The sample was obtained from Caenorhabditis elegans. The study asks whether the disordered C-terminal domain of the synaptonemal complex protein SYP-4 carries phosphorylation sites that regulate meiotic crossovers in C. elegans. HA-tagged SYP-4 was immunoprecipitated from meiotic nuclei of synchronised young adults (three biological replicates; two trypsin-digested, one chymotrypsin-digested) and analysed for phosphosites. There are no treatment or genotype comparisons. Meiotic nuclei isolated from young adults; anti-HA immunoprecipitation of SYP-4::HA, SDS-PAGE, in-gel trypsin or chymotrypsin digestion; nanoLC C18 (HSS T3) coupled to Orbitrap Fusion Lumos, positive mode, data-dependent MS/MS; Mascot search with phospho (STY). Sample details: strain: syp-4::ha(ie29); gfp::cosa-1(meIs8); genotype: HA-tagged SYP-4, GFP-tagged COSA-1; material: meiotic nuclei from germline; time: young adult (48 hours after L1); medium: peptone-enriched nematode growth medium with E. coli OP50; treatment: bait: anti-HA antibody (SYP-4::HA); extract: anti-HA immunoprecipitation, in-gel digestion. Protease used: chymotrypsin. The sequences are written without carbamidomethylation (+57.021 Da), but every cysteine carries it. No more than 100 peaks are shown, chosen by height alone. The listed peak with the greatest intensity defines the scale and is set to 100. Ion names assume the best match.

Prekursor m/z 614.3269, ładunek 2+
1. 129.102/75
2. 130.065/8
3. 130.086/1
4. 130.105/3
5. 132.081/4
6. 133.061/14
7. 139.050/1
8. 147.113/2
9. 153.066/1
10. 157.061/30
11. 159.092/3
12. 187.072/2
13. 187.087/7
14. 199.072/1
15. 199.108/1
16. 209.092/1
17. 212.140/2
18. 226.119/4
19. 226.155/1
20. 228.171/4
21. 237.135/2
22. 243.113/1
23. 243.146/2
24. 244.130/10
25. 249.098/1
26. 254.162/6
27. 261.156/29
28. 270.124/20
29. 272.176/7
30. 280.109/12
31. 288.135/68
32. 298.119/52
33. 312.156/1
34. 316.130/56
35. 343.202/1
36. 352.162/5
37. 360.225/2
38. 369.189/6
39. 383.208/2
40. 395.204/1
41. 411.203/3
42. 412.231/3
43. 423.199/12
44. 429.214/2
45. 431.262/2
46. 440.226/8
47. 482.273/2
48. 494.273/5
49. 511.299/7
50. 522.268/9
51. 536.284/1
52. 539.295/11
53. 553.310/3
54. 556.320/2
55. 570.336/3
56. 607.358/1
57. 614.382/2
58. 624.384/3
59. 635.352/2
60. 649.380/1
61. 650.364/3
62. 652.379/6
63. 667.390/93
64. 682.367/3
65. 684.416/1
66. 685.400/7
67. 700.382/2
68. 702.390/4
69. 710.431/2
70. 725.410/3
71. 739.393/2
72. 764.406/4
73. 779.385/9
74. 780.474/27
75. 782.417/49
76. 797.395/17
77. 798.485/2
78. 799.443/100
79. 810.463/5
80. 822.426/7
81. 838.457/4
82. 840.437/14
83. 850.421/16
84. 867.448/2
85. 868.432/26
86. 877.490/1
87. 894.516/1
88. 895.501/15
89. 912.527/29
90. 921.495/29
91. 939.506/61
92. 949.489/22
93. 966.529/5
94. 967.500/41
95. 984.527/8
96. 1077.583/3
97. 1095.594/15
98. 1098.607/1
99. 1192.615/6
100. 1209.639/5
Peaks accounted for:
| m/z | ion |
|---|---|
| 133.061 | y1 |
| 261.156 | y2 |
| 360.225 | y3 |
| 431.262 | y4 |
| 702.390 | y6 |
| 799.443 | y7 |
| 912.527 | y8 |
| 1098.607 | y9 |
| 316.130 | b2 |
| 429.214 | b3 |
| 682.367 | b5 |
| 797.395 | b6 |
| 868.432 | b7 |
| 967.500 | b8 |
| 1095.594 | b9 |
| 243.146 | y2-H2O |
| 244.130 | y2-NH3 |
| 343.202 | y3-NH3 |
| 782.417 | y7-NH3 |
| 894.516 | y8-H2O |
| 895.501 | y8-NH3 |
| 298.119 | b2-H2O |
| 411.203 | b3-H2O |
| 779.385 | b6-H2O |
| 850.421 | b7-H2O |
| 949.489 | b8-H2O |
| 1077.583 | b9-H2O |
| 539.295 | b9-H2O²⁺ |
| 288.135 | a2 |
| 840.437 | a7 |
| 939.506 | a8 |
| 187.072 | internal-DA |
| 228.171 | internal-VK |
| 254.162 | internal-PR |
| 369.189 | internal-PRD |
| 440.226 | internal-PRDA |
| 482.273 | internal-IPRD |
| 667.390 | internal-PRDAVK |
| 159.092 | immonium W |
Match: EWIPRDAVKN
Est. probability: 99%
Modifications: none | Chemical formula: C55H86N16O16 | Monoisotopic mass: 1226.6408 Da | Mass error: -1.2 ppm | Share of listed intensity explained: 68% | Observed mass: 1226.639 Da | Residues the ladder does not order: none